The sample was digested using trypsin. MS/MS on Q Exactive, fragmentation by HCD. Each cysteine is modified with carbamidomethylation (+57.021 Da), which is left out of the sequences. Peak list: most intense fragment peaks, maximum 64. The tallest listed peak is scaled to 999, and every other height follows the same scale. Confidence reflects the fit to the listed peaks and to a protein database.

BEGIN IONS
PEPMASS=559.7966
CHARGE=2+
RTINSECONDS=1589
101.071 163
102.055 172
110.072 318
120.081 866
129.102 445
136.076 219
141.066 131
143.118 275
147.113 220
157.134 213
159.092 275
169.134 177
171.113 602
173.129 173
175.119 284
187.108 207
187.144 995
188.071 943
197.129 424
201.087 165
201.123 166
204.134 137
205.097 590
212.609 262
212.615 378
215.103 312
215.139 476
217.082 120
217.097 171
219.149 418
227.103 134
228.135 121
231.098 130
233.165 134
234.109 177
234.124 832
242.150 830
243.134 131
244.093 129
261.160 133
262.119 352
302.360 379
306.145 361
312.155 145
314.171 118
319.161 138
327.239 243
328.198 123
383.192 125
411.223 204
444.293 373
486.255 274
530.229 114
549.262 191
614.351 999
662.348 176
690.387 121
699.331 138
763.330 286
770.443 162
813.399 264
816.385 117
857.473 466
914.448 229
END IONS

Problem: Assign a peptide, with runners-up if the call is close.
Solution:
  NFSGVPVVDGK (prob. 0.99)

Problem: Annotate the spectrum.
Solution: 120.081 imm. F, 129.102 y1-18, 147.113 y1, 187.108 y2-17, 204.134 y2, 234.124 a2, 262.119 b2, 314.171 int(VVD), 319.161 y3, 411.223 int(PVVD), 614.351 y6, 770.443 y8, 857.473 y9

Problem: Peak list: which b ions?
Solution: b2.

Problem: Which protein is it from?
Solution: Inosine-5'-monophosphate dehydrogenase (guaB, A0A2S6EYA9), residues 118 to 128.